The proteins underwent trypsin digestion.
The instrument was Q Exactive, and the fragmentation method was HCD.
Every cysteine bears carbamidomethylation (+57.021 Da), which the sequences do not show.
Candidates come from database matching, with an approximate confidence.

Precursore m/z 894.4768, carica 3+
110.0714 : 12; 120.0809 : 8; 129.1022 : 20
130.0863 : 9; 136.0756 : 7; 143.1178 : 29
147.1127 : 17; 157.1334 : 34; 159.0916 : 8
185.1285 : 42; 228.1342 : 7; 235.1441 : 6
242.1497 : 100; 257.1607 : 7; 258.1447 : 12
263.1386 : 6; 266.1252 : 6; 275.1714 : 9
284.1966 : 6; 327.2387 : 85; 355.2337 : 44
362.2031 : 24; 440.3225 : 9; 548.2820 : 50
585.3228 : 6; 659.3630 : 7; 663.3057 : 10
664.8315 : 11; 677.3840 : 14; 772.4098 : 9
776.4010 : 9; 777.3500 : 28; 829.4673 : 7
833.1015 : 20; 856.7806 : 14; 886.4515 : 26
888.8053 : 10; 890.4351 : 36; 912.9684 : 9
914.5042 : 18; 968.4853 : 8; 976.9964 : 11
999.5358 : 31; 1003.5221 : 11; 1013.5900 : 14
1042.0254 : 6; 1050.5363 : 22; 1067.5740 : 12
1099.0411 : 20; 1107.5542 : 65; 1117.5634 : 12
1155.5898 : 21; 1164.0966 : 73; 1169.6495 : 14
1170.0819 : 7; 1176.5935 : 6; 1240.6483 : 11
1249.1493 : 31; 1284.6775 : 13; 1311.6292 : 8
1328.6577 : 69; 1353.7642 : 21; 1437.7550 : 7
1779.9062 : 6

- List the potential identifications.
  LAGIINFQRPKDPNNLLNDWSQK (almost certain)

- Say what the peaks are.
  120.0809: imm F; 129.1022: y1-H2O; 130.0863: y1-NH3; 147.1127: y1; 157.1334: a2; 159.0916: imm W; 185.1285: b2; 228.1342: int. IN; 242.1497: b3; 257.1607: y2-H2O; 258.1447: y2-NH3; 275.1714: y2; 284.1966: int. GII; 327.2387: a4; 355.2337: b4; 362.2031: y3; 548.2820: y4; 663.3057: y5; 664.8315: y11²⁺; 677.3840: b12²⁺; 777.3500: y6; 833.1015: y21³⁺; 856.7806: y22³⁺; 888.8053: p-NH3³⁺; 890.4351: y7; 912.9684: y15²⁺; 968.4853: y16-NH3²⁺; 976.9964: y16²⁺; 1003.5221: y8; 1013.5900: b9; 1042.0254: y17-NH3²⁺; 1050.5363: y17²⁺; 1067.5740: b19²⁺; 1099.0411: y18-NH3²⁺; 1107.5542: y18²⁺; 1117.5634: y9; 1155.5898: y19-NH3²⁺; 1164.0966: y19²⁺; 1249.1493: y21²⁺; 1284.6775: y22²⁺; 1311.6292: y11-NH3; 1328.6577: y11; 1353.7642: b12